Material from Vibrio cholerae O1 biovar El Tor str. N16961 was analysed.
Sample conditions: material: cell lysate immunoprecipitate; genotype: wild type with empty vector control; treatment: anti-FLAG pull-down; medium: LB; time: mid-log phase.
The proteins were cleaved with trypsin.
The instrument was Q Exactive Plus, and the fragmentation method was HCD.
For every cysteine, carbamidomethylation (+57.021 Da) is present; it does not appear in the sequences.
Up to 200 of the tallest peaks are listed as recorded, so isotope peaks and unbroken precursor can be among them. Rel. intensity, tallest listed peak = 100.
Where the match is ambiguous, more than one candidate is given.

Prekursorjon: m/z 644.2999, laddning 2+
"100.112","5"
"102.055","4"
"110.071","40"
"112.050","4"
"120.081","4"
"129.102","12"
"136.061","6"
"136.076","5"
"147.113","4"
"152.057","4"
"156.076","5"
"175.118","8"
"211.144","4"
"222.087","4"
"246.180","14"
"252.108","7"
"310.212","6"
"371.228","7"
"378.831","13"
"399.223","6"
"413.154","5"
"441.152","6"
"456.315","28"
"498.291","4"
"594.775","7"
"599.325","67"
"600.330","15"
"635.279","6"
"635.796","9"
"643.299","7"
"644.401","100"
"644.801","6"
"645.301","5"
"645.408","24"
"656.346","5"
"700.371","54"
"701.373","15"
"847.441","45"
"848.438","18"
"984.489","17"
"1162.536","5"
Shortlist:
1. [+42.0106]-M[+15.9949]NHFTPAQQR - 99%
Precursor mass error: +2.1 ppm; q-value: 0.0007; Source protein: Probable queuosine precursor transporter (VC_2706, Q9KNM6); Residues: 1-10; Organism: Vibrio cholerae; Precursor neutral mass: 1286.585 Da
Peak identities:
  599.33 y5
  700.37 y6
  847.44 y7
  110.07 imm(H)
  848.44 y7 isotope
  984.49 y8
  600.33 y5 isotope
  701.37 y6 isotope
  175.12 y1
  252.11 internal NH
  441.15 b3
  413.15 a3
  120.08 imm(F)